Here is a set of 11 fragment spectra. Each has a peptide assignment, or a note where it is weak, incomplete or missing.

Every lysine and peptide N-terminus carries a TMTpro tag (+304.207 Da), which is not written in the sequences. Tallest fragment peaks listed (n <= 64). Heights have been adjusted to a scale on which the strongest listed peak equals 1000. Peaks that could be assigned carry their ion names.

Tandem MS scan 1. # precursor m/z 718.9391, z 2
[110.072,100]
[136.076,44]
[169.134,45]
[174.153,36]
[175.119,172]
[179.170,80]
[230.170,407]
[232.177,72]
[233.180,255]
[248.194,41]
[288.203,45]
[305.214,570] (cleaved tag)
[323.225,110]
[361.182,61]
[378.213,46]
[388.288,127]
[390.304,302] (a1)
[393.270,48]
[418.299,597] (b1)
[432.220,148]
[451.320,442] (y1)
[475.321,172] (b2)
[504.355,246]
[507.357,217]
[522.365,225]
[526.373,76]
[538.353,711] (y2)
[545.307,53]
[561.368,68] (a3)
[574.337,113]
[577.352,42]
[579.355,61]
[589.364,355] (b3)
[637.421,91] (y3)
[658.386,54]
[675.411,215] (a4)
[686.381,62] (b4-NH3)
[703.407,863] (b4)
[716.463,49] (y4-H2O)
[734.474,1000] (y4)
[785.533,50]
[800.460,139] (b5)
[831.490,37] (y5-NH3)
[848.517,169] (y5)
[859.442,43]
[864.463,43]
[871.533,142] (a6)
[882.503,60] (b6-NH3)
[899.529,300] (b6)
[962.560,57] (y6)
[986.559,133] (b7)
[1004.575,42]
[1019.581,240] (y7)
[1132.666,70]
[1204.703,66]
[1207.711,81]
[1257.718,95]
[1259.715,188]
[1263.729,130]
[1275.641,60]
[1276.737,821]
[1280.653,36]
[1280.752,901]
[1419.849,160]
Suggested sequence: LGNNPVSK
Probability correct: 99%
Also possible: n/a
Modifications: only the fixed ones
Mass error: -0.5 ppm
Intensity explained: 54%
Order taken from the database: none

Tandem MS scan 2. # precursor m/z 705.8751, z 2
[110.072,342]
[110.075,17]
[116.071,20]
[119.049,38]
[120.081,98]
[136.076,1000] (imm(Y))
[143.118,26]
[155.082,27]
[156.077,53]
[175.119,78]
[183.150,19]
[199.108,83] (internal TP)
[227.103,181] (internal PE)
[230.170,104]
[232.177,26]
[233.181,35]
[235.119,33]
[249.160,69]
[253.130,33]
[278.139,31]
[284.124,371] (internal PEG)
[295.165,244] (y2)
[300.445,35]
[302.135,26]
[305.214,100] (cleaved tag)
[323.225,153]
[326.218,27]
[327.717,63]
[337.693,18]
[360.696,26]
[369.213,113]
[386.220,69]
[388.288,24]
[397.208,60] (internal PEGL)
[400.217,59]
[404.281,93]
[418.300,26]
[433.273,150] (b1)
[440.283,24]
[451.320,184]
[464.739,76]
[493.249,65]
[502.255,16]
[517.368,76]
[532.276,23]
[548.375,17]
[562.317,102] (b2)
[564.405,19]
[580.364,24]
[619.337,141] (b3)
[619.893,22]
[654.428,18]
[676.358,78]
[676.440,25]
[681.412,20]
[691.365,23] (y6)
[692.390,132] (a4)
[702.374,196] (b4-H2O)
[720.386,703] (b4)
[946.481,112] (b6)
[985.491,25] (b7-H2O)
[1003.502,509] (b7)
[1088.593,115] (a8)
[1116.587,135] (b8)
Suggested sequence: QEGTPEGLYL
Probability correct: 99%
Also possible: n/a
Modifications: only the fixed ones
Mass error: -0.5 ppm
Intensity explained: 64%
Order taken from the database: P5-E6, Y9-L10

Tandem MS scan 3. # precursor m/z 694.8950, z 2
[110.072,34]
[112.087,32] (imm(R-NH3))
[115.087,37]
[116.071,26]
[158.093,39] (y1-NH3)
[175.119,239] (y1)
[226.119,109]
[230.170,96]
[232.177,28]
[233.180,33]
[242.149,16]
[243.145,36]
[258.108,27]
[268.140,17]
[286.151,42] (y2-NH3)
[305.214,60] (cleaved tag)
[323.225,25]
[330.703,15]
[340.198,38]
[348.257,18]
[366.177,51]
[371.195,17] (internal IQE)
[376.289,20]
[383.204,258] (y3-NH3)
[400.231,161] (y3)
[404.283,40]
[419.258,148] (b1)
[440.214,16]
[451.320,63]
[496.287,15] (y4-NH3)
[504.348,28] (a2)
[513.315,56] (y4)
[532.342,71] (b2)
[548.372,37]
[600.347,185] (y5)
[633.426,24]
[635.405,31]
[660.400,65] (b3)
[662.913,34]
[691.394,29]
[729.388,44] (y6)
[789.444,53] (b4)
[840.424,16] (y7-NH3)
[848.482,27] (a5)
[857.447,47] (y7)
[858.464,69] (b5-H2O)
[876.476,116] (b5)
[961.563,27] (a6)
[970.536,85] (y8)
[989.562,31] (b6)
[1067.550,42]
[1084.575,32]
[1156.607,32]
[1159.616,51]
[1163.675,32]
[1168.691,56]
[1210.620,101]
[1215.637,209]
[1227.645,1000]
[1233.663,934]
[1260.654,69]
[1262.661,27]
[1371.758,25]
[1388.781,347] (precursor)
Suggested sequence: NIQESLPQR
Probability correct: 99%
Also possible: n/a
Modifications: only the fixed ones
Mass error: +0.7 ppm
Intensity explained: 39%
Order taken from the database: P7-Q8

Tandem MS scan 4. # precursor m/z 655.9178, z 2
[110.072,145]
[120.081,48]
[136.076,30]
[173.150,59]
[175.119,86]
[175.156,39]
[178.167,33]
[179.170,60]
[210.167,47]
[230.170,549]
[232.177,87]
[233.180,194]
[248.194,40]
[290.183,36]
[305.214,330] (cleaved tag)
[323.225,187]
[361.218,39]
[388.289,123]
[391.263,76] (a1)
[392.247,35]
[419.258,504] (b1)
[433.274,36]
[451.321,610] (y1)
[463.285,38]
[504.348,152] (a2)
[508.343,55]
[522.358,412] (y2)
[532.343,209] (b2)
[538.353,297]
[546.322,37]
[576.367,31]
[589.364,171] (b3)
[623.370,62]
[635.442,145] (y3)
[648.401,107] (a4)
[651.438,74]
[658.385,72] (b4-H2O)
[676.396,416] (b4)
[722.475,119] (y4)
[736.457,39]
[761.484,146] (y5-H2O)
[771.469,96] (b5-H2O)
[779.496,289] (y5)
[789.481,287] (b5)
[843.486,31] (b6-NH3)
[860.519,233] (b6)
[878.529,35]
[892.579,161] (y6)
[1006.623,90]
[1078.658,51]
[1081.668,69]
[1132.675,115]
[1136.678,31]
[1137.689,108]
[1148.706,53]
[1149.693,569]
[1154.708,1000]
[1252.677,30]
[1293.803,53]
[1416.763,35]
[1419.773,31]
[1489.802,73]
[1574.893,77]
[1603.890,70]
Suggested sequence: NLGSIAK
Probability correct: 99%
Also possible: n/a
Modifications: only the fixed ones
Mass error: -0.3 ppm
Intensity explained: 48%
Order taken from the database: none

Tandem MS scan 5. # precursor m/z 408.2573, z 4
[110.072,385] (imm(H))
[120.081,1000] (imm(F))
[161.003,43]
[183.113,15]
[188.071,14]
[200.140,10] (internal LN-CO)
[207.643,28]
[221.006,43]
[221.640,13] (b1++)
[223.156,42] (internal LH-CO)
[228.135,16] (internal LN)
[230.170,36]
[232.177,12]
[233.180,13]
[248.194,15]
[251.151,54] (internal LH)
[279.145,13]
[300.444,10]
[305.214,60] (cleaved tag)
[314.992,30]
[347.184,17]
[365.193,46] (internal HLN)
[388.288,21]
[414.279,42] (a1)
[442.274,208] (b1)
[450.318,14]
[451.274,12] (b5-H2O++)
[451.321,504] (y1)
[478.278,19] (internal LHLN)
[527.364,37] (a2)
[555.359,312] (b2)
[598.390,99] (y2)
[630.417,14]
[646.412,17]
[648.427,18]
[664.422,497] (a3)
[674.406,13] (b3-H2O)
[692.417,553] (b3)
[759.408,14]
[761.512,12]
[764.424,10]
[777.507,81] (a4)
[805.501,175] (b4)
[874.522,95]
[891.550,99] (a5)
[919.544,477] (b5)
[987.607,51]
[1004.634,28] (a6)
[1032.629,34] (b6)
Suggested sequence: HLHLNIFK
Probability correct: 99%
Also possible: n/a
Modifications: only the fixed ones
Mass error: -0.7 ppm
Intensity explained: 90%
Order taken from the database: none

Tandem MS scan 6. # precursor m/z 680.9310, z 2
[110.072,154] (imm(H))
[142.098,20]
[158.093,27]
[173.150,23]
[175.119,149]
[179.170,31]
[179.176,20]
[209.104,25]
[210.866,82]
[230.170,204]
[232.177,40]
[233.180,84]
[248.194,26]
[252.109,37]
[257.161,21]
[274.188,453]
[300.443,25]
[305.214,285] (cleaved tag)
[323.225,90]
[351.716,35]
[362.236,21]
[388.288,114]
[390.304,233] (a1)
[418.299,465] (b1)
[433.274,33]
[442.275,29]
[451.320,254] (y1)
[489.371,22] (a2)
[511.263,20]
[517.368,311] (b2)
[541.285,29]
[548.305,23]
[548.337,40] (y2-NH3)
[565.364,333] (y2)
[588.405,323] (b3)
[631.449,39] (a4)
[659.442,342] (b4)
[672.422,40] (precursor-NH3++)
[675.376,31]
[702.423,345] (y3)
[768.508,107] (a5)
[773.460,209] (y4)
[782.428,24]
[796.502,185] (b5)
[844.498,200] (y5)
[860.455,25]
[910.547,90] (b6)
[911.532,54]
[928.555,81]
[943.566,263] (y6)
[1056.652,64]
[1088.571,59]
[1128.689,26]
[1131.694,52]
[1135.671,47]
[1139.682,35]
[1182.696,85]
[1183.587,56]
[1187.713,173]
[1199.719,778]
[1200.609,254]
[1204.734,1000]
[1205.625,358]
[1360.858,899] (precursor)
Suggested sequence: IVAAHNK
Probability correct: 99%
Also possible: n/a
Modifications: only the fixed ones
Mass error: -0.7 ppm
Intensity explained: 51%
Order taken from the database: none

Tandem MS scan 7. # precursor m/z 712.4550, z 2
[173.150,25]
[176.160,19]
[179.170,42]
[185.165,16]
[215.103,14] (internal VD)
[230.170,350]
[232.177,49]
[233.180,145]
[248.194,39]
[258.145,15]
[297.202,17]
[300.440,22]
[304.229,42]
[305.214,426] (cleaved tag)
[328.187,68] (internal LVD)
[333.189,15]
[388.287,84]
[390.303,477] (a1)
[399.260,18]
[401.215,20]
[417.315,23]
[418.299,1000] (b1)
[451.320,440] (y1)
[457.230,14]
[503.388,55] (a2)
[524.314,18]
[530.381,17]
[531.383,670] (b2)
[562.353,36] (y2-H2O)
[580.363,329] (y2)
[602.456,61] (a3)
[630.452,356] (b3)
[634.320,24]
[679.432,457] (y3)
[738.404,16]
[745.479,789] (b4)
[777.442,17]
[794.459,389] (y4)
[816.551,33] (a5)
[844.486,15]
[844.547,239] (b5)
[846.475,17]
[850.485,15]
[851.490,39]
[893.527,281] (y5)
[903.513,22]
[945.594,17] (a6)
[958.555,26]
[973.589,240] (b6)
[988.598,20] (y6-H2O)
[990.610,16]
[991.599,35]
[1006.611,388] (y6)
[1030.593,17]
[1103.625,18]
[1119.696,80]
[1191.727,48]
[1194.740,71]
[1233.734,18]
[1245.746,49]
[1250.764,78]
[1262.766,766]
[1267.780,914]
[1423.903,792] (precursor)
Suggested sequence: ILVDVEK
Probability correct: 99%
Also possible: n/a
Modifications: only the fixed ones
Mass error: +0.8 ppm
Intensity explained: 70%
Order taken from the database: none

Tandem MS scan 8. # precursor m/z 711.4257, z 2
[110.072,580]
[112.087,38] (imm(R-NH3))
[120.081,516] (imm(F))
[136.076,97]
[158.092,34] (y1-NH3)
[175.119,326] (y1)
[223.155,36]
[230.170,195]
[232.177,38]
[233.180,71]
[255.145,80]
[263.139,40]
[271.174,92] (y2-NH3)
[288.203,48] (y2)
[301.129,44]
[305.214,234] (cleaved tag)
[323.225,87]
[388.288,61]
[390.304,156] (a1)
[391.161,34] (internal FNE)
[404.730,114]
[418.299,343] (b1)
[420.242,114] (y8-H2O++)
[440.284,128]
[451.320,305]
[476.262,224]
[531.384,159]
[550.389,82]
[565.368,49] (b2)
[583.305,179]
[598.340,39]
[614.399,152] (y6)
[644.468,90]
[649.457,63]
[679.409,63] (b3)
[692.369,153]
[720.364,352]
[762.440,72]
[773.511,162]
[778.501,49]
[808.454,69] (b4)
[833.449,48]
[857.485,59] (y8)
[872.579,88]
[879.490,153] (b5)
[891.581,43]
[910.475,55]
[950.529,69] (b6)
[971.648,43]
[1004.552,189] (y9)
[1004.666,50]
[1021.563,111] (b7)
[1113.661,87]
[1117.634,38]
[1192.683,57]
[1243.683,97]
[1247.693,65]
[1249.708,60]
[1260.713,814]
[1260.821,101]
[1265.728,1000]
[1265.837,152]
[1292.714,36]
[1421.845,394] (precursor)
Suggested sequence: LFNEAAAIIR
Probability correct: 99%
Also possible: n/a
Modifications: only the fixed ones
Mass error: +0.4 ppm
Intensity explained: 34%
Order taken from the database: none

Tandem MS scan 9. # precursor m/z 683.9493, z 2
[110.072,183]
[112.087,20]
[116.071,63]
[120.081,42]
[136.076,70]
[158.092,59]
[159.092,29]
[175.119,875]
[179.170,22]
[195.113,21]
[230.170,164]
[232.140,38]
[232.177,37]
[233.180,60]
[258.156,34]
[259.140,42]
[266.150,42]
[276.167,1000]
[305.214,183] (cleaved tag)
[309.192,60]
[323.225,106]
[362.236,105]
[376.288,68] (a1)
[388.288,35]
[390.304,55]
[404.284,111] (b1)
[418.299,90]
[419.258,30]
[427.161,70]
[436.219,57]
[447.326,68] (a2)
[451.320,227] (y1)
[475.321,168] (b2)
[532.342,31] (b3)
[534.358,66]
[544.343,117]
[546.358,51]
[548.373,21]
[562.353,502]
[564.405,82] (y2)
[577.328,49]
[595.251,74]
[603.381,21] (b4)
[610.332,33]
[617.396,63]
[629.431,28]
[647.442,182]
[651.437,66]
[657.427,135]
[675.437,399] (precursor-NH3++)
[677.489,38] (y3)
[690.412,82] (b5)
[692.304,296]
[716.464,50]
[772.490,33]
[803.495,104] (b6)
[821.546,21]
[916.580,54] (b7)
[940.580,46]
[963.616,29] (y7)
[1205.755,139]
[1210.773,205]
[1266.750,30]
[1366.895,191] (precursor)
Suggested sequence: VAGASLLK
Probability correct: 80%
Also possible: n/a

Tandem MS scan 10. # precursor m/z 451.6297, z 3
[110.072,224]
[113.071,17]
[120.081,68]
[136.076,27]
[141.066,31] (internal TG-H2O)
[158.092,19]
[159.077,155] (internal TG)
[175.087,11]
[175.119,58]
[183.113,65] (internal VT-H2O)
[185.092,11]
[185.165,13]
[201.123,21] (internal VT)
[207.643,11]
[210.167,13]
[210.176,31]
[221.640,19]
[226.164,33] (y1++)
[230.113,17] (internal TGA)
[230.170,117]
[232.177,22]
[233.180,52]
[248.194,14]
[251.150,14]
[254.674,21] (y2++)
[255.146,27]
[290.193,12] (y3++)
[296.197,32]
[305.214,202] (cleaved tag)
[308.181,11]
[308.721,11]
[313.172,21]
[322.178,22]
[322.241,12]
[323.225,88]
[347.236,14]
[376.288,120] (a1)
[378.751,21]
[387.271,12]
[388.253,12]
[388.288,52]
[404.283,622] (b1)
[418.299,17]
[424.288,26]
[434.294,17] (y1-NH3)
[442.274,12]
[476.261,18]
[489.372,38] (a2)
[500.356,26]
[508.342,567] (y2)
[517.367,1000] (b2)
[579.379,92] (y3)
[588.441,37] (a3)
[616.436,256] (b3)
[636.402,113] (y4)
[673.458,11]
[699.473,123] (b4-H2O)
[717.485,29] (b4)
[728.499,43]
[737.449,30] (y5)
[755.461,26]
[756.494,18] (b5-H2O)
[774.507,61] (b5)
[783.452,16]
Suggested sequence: VLVTGAGK
Probability correct: 99%
Also possible: n/a
Modifications: only the fixed ones
Mass error: -0.9 ppm
Intensity explained: 74%
Order taken from the database: none

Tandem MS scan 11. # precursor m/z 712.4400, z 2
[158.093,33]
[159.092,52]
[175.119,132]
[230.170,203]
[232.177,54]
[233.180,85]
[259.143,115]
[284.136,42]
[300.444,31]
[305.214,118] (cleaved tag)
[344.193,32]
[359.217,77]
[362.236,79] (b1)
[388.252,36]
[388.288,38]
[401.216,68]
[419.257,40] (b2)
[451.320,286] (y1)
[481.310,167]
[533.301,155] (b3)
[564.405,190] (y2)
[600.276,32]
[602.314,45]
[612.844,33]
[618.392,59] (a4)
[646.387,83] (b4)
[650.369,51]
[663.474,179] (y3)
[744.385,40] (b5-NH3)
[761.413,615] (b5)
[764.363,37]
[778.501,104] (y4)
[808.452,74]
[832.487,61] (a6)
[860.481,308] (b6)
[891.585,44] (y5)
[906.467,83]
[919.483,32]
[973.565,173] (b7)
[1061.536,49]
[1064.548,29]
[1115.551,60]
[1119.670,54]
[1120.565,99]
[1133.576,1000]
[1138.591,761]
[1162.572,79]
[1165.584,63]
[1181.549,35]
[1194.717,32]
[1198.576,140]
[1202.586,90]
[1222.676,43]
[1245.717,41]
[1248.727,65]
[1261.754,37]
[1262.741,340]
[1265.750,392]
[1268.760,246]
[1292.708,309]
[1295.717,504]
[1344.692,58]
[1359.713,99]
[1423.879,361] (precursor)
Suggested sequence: GGNLDVLK
Probability correct: 99%
Also possible: n/a
Modifications: only the fixed ones
Mass error: -2.6 ppm
Intensity explained: 32%
Order taken from the database: none

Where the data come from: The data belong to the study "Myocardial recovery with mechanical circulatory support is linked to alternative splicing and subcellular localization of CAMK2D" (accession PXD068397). Taxonomy: Homo sapiens. Protease for the digest: trypsin. The instrument used was Q Exactive HF-X. Peaks come from MaxQuant's processed lists, in which most multiply charged fragments are given as 1+.